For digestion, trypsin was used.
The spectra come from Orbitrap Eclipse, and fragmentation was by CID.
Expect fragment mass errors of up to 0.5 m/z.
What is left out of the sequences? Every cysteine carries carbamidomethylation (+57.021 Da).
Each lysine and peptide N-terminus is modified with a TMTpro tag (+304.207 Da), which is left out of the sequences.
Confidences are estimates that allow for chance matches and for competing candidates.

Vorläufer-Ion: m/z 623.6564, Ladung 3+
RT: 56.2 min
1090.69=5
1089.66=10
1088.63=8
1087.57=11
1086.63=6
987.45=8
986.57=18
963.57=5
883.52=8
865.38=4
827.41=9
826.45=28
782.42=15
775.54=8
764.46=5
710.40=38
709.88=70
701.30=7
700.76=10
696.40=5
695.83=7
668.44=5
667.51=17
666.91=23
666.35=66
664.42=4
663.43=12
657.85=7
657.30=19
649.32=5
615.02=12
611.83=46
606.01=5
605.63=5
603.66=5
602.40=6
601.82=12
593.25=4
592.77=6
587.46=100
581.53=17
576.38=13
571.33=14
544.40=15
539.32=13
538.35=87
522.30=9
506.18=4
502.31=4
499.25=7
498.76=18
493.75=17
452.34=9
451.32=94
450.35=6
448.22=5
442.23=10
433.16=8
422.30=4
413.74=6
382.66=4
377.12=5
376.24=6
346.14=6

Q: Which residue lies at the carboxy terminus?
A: Lysine, i.e. K.

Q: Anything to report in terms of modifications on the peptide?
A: The answer is no.

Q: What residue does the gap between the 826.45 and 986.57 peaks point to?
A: For a gap of 160.12, the match is cysteine (C) with carbamidomethylation, with residue mass 160.03.

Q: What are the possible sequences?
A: ASLSYCTDESK - firm, 99%

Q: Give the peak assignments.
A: {"376.24": "b1", "413.74": "b5++", "442.23": "y5++", "451.32": "y1", "452.34": "y1 isotope", "493.75": "b6++", "522.30": "y6++", "538.35": "y2", "539.32": "y2 isotope", "544.40": "b7++", "576.38": "b3", "592.77": "b8-H2O++", "601.82": "b8++", "649.32": "y3-H2O", "657.30": "b9-H2O++", "663.43": "b4", "664.42": "b4 isotope", "666.35": "b9++", "709.88": "b10++", "764.46": "y4-H2O", "782.42": "y4", "826.45": "b5", "827.41": "b5 isotope", "883.52": "y5", "986.57": "b6", "987.45": "b6 isotope", "1087.57": "b7", "1088.63": "b7 isotope"}

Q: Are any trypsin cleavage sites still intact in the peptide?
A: No site was missed.

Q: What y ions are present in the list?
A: y1, y2, y4, y5 and y6.